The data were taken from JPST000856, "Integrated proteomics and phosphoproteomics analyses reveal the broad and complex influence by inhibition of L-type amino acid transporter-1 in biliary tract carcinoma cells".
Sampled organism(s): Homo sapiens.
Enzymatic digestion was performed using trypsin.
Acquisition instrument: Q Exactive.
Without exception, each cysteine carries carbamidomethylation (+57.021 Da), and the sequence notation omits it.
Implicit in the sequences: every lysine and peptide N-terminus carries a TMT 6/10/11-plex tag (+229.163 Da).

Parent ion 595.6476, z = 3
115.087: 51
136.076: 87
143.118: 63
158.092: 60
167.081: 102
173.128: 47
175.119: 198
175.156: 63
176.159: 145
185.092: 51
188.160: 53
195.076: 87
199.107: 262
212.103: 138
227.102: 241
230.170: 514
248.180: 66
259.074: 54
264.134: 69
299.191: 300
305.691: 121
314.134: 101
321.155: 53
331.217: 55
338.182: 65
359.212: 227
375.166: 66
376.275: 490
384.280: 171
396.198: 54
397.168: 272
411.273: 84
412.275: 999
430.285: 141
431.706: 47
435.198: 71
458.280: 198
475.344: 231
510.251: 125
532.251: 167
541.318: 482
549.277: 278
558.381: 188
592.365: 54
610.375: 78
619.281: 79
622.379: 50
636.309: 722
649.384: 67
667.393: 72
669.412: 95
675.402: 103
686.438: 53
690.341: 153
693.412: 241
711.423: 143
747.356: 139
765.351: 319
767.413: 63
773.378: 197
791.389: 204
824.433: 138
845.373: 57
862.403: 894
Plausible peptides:
1. EVT[+79.9663]PEGLQM[+15.9949]VK (confidence 99%)
Modifications: phosphorylation on T3 and oxidation on M9
Theoretical neutral mass: 1783.9197 Da
Intensity explained: 25%
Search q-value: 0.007
Protein's organism: Homo sapiens
Measured neutral mass: 1783.921 Da
Order not shown by the fragments: T3-Q8
Annotation: whole tag 230.170 | y1 376.275 | b3-H3PO4 541.318 | y2 475.344 | b1 359.212 | b2 458.280 | y3-CH4SO 558.381 | a2 430.285 | b6-H3PO4 824.433 | b5-H3PO4 767.413 | a1 331.217 | y4-CH4SO 686.438 | y3 622.379